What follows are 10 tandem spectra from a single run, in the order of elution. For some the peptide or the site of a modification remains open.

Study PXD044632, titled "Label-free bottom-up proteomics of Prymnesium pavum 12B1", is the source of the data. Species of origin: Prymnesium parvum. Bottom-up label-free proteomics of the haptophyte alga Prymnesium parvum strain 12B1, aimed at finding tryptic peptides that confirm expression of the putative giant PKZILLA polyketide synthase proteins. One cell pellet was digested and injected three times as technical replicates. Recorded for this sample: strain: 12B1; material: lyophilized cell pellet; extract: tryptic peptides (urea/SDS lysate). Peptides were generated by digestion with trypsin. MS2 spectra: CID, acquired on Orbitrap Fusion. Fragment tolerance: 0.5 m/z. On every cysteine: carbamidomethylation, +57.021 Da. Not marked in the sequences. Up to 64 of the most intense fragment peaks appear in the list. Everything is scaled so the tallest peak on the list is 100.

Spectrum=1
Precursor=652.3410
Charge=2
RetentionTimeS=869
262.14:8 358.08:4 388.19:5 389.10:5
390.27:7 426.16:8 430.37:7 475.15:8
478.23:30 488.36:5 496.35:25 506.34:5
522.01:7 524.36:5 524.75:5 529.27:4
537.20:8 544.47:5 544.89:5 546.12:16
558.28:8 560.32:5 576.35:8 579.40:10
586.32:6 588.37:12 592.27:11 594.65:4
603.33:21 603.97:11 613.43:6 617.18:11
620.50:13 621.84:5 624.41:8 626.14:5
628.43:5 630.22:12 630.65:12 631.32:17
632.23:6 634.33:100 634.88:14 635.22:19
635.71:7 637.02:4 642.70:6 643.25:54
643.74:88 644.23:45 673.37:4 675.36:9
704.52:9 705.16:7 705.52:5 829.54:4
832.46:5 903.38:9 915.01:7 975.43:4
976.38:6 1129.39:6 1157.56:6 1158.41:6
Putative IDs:
#1 NTLNDDKLKDK: 60%
Explained peaks:
262.14  y_2
390.27  y_3
631.32  y_5
975.43  y_8
488.36  y_8²⁺
544.89  y_9²⁺
558.28  b_5
673.37  b_6
1157.56  b_10
579.40  b_10²⁺
613.43  y_5-H2O
426.16  b_4-NH3
643.74  precursor-H2O²⁺
632.23  y_5 iso1

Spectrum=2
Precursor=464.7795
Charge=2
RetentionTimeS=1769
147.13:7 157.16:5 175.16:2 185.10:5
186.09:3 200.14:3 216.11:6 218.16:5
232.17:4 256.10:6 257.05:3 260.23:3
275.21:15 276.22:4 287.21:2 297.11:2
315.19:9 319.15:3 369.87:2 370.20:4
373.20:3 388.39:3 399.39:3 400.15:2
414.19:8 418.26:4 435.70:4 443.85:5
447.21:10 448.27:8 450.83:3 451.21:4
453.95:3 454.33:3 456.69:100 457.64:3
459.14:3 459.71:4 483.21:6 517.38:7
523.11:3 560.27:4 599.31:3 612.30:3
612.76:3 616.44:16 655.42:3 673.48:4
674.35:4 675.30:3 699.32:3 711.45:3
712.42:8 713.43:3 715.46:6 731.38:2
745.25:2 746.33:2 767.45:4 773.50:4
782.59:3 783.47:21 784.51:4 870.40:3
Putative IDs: no peptide assigned

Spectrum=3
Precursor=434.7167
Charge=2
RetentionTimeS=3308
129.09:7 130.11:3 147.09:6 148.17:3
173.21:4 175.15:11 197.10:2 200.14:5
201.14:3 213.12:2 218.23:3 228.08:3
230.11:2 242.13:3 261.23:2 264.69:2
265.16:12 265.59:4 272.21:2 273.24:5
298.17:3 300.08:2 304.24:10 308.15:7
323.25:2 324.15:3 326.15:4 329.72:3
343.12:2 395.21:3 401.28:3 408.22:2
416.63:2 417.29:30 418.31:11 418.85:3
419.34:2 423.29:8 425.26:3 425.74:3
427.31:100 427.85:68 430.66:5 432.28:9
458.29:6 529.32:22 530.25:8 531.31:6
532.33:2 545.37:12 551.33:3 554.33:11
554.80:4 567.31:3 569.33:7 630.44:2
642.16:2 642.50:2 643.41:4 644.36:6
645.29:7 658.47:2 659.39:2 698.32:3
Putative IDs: none found

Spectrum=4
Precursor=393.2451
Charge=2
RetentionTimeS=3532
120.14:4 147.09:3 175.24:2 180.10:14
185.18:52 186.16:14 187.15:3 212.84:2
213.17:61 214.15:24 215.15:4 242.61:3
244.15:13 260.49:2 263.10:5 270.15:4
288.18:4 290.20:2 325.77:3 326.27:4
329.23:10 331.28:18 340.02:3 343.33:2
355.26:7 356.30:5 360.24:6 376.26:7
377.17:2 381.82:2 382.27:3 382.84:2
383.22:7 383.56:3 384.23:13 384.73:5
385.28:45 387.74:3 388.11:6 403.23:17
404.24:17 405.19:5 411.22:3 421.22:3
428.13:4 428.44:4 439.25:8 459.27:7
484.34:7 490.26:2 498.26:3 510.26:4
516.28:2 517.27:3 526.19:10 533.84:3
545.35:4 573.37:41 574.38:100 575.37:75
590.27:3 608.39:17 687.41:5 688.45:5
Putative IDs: no confident match

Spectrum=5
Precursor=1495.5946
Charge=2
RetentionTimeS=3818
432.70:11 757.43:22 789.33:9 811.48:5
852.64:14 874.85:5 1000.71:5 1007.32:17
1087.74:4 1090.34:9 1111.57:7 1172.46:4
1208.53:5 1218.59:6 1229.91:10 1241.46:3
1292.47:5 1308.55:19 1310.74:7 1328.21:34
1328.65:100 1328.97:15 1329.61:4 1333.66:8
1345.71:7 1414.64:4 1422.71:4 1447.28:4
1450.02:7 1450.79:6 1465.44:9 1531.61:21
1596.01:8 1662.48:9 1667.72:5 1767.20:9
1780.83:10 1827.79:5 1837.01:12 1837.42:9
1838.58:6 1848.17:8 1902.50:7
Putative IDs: none found

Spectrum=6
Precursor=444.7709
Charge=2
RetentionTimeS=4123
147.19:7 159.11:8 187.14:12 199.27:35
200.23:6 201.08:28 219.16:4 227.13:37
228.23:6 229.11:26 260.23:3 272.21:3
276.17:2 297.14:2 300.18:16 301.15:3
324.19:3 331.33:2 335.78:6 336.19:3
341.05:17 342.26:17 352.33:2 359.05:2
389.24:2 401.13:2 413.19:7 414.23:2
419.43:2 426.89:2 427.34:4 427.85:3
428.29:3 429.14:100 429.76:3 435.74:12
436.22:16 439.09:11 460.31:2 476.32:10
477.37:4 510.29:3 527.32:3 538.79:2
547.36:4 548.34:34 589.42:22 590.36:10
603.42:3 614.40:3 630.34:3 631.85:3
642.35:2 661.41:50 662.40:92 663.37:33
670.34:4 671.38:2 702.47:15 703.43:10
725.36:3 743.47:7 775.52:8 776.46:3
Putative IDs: no reliable match

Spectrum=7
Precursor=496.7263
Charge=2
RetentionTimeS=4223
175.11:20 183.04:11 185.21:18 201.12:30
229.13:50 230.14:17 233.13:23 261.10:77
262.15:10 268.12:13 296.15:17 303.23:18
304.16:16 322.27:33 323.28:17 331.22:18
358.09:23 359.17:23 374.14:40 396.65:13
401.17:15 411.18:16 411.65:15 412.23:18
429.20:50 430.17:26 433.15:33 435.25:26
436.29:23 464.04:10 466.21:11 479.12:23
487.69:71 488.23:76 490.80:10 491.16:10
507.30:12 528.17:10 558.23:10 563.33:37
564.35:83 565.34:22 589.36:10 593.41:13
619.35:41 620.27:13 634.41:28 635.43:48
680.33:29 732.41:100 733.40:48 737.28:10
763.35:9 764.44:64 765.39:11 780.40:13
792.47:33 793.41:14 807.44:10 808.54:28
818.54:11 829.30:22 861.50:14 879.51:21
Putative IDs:
#1 MELWEER: 90%
Error: -5.3 ppm; Bond coverage: 6 of 6; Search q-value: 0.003; Taxon: Prymnesium parvum
Explained peaks:
175.11  y_1
304.16  y_2
433.15  y_3
619.35  y_4
732.41  y_5
861.50  y_6
261.10  b_2
374.14  b_3
233.13  a_2
487.69  precursor-H2O²⁺
620.27  y_4 iso1
733.40  y_5 iso1

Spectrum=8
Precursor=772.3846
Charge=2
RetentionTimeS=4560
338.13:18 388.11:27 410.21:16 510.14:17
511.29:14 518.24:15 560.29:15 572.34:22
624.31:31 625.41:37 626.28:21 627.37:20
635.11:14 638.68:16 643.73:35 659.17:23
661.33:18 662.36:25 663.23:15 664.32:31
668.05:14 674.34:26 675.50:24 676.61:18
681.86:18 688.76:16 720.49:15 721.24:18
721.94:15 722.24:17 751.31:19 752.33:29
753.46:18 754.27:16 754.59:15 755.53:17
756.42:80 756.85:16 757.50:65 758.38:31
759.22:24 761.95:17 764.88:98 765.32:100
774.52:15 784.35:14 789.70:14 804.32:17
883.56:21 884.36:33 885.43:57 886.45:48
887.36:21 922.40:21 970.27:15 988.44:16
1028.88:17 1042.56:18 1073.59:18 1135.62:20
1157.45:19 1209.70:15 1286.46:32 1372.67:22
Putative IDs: no peptide assigned

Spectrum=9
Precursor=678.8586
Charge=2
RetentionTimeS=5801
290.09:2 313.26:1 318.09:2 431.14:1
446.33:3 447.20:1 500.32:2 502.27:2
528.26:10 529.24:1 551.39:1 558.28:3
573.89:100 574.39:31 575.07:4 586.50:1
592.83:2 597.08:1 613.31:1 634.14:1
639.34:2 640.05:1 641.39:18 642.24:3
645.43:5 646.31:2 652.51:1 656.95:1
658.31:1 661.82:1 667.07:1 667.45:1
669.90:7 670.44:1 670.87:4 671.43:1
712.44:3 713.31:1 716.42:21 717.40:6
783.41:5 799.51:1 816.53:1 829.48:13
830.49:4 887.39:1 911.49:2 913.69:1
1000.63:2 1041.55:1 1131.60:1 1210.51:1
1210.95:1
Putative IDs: unidentified

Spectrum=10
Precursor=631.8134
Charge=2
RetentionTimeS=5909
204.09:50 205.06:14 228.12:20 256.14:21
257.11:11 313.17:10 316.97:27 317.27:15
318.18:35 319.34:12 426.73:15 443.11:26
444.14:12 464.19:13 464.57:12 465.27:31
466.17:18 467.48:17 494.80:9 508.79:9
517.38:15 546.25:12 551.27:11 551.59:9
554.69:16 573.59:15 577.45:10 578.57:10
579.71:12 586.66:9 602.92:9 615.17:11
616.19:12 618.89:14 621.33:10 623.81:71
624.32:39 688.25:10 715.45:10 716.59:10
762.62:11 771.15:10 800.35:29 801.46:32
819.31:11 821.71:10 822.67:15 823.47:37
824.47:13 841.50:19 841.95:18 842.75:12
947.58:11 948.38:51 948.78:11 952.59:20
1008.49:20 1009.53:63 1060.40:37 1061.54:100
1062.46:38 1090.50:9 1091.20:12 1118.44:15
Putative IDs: no reliable match